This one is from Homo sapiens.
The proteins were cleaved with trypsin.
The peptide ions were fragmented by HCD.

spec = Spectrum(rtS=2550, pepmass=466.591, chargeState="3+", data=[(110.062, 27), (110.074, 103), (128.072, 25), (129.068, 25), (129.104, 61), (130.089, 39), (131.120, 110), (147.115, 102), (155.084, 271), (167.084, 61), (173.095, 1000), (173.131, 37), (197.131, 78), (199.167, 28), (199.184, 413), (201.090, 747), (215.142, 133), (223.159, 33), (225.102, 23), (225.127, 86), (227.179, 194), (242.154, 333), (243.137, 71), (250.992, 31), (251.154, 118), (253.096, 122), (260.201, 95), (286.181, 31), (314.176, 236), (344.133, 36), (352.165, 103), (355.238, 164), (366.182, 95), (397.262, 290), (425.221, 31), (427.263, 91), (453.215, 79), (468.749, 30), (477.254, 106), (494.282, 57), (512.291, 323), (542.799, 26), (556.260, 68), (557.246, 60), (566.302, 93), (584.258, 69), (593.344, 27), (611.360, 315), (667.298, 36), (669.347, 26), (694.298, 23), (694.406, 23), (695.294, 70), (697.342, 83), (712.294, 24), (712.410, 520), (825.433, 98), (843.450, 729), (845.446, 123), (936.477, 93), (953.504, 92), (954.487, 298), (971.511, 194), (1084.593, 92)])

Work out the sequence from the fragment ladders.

Neutral precursor mass: 1396.751 Da, from m/z 466.591 at charge 3+.

y series, C-terminal end first, starting from the mass of water plus a proton (19.018):
y1 147.115: +128.097 = K
y2 260.201: +113.086 = L/I
y3 397.262: +137.061 = H
y4 512.291: +115.029 = D
y5 611.360: +99.069 = V
y6 712.410: +101.050 = T
y7 843.450: +131.040 = M
y8 971.511: +128.061 = Q
y9 1084.593: +113.082 = L/I
Difference between MH+ and the last y ion: 313.17 = a stretch that the mass alone does not identify

Start at 1.007 (a proton) and follow the b series from the N-terminus:
b2 201.090: +200.083 = a gap that could be A + E
b3 314.176: +113.086 = L/I
b4 427.263: +113.087 = L/I

That gives [200.083 Da]LLQMTVDHLK; these steps do not settle the rest. Leu and Ile weigh the same, so both are written L.

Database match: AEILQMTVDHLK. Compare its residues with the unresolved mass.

200.083 = AE (calculated 200.080)
Peptide mass: 1396.738 Da (calculated).

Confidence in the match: 0.99
Assigned peaks:
m/z 147.115: y1
m/z 260.201: y2
m/z 397.262: y3
m/z 512.291: y4
m/z 611.360: y5
m/z 712.410: y6
m/z 843.450: y7
m/z 971.511: y8
m/z 1084.593: y9
m/z 542.799: y9^2
m/z 201.090: b2
m/z 314.176: b3
m/z 427.263: b4
m/z 129.104: y1-18
m/z 130.089: y1-17
m/z 494.282: y4-18
m/z 593.344: y5-18
m/z 953.504: y8-18
m/z 954.487: y8-17
m/z 477.254: y8-18^2
m/z 173.095: a2
m/z 286.181: a3
m/z 199.184: internal-IL-28
m/z 215.142: internal-EI-28
m/z 223.159: internal-HL-28
m/z 225.102: internal-DH-28
m/z 225.127: internal-EI-18
m/z 227.179: internal-IL
m/z 242.154: internal-LQ
m/z 243.137: internal-EI
m/z 251.154: internal-HL
m/z 253.096: internal-DH
m/z 352.165: internal-VDH
m/z 355.238: internal-ILQ
m/z 366.182: internal-DHL
m/z 453.215: internal-TVDH
m/z 110.074: imm(H)